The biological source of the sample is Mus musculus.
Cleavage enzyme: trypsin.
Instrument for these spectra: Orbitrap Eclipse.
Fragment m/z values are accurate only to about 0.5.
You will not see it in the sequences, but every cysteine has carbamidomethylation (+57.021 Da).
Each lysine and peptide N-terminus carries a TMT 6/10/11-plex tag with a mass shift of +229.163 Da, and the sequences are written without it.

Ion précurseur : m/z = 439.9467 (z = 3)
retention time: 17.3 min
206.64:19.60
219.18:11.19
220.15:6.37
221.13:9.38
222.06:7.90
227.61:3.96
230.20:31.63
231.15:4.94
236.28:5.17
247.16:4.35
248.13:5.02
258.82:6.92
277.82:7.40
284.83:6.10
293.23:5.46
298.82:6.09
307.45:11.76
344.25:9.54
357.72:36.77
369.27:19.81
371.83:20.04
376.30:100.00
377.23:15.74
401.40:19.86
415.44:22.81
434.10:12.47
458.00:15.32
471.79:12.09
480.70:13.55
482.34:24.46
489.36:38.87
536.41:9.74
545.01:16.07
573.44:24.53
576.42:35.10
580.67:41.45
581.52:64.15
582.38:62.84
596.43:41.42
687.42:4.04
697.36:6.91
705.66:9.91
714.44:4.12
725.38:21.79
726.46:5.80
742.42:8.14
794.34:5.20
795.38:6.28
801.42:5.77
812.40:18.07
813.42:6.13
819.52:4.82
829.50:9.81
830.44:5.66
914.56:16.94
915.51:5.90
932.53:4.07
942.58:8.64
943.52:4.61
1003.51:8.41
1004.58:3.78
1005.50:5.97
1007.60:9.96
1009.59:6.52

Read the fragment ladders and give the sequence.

Precursor m/z = 439.9467, charge = 3+, neutral mass = 1316.818 Da.

Reading the y ions from the C-terminus, with water plus a proton (19.018) as the start:
y1 376.30: +357.28 = K(+229.16)
y2 489.36: +113.06 = L/I
y3 576.42: +87.06 = S
y4 705.66: +129.24 = E
y5 819.52: +113.86 = N
y6 932.53: +113.01 = L/I
Intact peptide (MH+) less the final y ion: 385.30 = R with the terminal +229.16

b ladder, starting at 1.007 for a proton, read from the N-terminus:
b? 742.42: +741.41 = an unread stretch
b? 829.50: +87.08 = S
b? 942.58: +113.08 = L/I
Remaining mass between the last b ion and MH+ - H2O: 357.23 = K(+229.16)

The peptide matched here is RINESIK; its mass is calculated as 1316.818 Da. Note that the steps do not separate L from I.

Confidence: 0.99
Fragment annotation: b3++ = 307.45; y4-H2O++ = 344.25; b4++ = 371.83; y1+ = 376.30; y1+ isotope = 377.23; y5-H2O++ = 401.40; b5++ = 415.44; precursor-H2O+++ = 434.10; y6-H2O++ = 458.00; b6++ = 471.79; b2-NH3+ = 482.34; y2+ = 489.36; y3+ = 576.42; b3-NH3+ = 596.43; y4-H2O+ = 687.42; y4+ = 705.66; b4+ = 742.42; y5+ = 819.52; b5+ = 829.50; b5+ isotope = 830.44; y6+ = 932.53; b6+ = 942.58; b6+ isotope = 943.52